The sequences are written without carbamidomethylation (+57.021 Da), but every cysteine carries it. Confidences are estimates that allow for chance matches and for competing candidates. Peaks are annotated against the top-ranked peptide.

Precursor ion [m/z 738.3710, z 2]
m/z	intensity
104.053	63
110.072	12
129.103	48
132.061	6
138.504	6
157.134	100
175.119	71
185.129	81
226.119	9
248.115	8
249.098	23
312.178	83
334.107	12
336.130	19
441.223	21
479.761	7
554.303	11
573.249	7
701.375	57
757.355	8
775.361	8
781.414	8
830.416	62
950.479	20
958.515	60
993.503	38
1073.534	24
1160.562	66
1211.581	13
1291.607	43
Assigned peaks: 157.134 is a2, 312.178 is y2, 185.129 is b2, 175.119 is y1, 1160.562 is y9, 104.053 is immonium M, 830.416 is y6, 958.515 is y7, 701.375 is y5, 1291.607 is y10, 1073.534 is y8, 441.223 is y3, 110.072 is immonium H, 334.107 is MSD internal, 554.303 is y4, 775.361 is b7, 757.355 is b7-H2O, 479.761 is y7 2+
Assignment: ALMSDKEFIEHR (confidence 0.99)
Modifications: none
Chemical formula: C64H102N18O20S
Precursor error: +2.4 ppm
Share of listed intensity explained: 80%
Bond coverage: 10 of 11
Observed mass: 1474.727 Da

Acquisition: The biological source of the sample is Microbacterium sp. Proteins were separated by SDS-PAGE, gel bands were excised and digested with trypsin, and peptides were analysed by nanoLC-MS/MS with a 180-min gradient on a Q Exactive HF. Conditions of this sample: strain: HG3. Digestion enzyme: trypsin. Which instrument? Q Exactive HF.